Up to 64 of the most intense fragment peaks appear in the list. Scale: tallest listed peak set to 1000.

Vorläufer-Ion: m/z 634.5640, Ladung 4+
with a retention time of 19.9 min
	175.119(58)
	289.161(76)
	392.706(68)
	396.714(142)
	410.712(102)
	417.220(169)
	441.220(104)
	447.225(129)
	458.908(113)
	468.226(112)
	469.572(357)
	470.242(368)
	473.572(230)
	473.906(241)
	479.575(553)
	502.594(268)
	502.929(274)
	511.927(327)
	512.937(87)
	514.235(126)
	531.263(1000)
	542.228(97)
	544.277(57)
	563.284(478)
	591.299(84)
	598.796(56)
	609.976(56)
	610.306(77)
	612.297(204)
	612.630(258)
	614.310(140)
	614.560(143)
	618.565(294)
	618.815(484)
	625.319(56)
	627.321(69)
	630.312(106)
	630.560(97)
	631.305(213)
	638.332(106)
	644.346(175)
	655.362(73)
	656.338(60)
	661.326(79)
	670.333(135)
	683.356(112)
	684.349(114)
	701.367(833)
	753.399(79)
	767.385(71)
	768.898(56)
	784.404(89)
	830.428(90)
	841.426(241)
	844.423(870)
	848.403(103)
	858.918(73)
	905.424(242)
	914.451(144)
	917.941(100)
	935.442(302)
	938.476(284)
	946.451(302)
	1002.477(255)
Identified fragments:
m/z 175.119: y1
m/z 289.161: y2
m/z 410.712: b10 2+
m/z 417.220: y3
m/z 447.225: b14 3+
m/z 468.226: b11 2+
m/z 479.575: b15 3+
m/z 511.927: b16 3+
m/z 514.235: y4-NH3
m/z 531.263: y4
m/z 544.277: b17 3+
m/z 563.284: b18 3+
m/z 598.796: y11 2+
m/z 612.297: b19 3+
m/z 612.630: b19 3+ isotope
m/z 618.565: prec-CH4SO 4+
m/z 618.815: prec-CH4SO 4+ isotope
m/z 627.321: y5-NH3
m/z 630.312: prec-NH3 4+
m/z 630.560: prec-NH3 4+ isotope
m/z 631.305: b20 3+
m/z 644.346: y5
m/z 655.362: a9
m/z 661.326: b14-H2O 2+
m/z 670.333: b14 2+
m/z 683.356: b9
m/z 701.367: y6
m/z 767.385: b16 2+
m/z 784.404: y7-CH4SO
m/z 841.426: y8-CH4SO
m/z 844.423: b18 2+
m/z 848.403: y7
m/z 905.424: y8
m/z 917.941: b19 2+
m/z 935.442: b11
m/z 938.476: y9-CH4SO
m/z 946.451: b20 2+
m/z 1002.477: y9
Peptide: GGGGGR[Methyl]GGLHDFR[Methyl]SPPPGM[Oxidation]GLNQNR
Est. probability: 75%
Alternatives: none
Precursor neutral mass: 2534.227 Da

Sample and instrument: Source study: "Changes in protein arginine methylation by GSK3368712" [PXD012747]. The origin of the sample is Homo sapiens. For digestion, trypsin was used. Fragmentation = HCD.